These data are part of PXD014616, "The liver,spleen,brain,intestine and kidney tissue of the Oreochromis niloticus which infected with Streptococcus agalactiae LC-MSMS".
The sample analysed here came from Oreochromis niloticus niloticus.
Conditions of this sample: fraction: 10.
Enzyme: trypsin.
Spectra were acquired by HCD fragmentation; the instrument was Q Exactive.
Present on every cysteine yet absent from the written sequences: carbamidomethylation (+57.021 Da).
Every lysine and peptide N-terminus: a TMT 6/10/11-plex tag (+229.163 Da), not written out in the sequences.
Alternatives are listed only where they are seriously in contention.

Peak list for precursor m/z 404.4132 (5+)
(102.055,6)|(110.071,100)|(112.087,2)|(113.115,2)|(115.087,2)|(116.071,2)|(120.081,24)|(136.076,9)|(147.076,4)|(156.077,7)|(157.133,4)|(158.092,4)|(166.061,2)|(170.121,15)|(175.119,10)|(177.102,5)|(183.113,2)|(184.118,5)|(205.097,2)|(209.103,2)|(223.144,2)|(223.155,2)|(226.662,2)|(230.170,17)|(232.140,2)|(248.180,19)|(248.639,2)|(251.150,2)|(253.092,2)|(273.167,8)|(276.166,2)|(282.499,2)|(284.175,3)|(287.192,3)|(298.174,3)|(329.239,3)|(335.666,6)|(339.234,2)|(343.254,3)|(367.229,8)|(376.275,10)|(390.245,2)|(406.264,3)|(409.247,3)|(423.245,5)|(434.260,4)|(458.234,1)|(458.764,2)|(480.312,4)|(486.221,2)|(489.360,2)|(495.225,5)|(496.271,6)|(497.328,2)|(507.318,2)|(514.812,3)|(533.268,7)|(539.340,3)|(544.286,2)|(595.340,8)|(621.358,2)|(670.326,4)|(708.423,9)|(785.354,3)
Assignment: HEVLHALGFDHEQTR
P(correct): 0.99
Theoretical neutral mass: 2017.0333 Da
Precursor error: -1.8 ppm
Matched intensity: 66%
Bonds covered: 12 of 14
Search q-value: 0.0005
Protein: Metalloendopeptidase (LOC100699707, A0A669CGE3)
Position in protein: 151-165
Neutral mass: 2017.030 Da
Termini: one end was not made by the enzyme
Interpreted peaks:
(102.055,6) (imm(E))|(110.071,100) (imm(H))|(112.087,2) (imm(R-17))|(113.115,2) (?)|(115.087,2) (?)|(116.071,2) (?)|(120.081,24) (imm(F))|(136.076,9) (?)|(147.076,4) (?)|(156.077,7) (?)|(157.133,4) (?)|(158.092,4) (y1-17)|(166.061,2) (?)|(170.121,15) (?)|(175.119,10) (y1)|(177.102,5) (int(GF-28))|(183.113,2) (?)|(184.118,5) (b1^2)|(205.097,2) (int(GF))|(209.103,2) (int(HA))|(223.144,2) (?)|(223.155,2) (int(LH-28))|(226.662,2) (?)|(230.170,17) (cleaved tag)|(232.140,2) (?)|(248.180,19) (?)|(248.639,2) (b2^2)|(251.150,2) (int(LH))|(253.092,2) (int(DH))|(273.167,8) (?)|(276.166,2) (y2)|(282.499,2) (b5^3)|(284.175,3) (?)|(287.192,3) (?)|(298.174,3) (b3^2)|(329.239,3) (?)|(335.666,6) (y5^2)|(339.234,2) (a1)|(343.254,3) (?)|(367.229,8) (b1)|(376.275,10) (?)|(390.245,2) (?)|(406.264,3) (?)|(409.247,3) (?)|(423.245,5) (b5^2)|(434.260,4) (?)|(458.234,1) (?)|(458.764,2) (b6^2)|(480.312,4) (?)|(486.221,2) (y8-18^2)|(489.360,2) (?)|(495.225,5) (y8^2)|(496.271,6) (b2)|(497.328,2) (?)|(507.318,2) (?)|(514.812,3) (?)|(533.268,7) (y4)|(539.340,3) (?)|(544.286,2) (?)|(595.340,8) (b3)|(621.358,2) (?)|(670.326,4) (y5)|(708.423,9) (b4)|(785.354,3) (y6)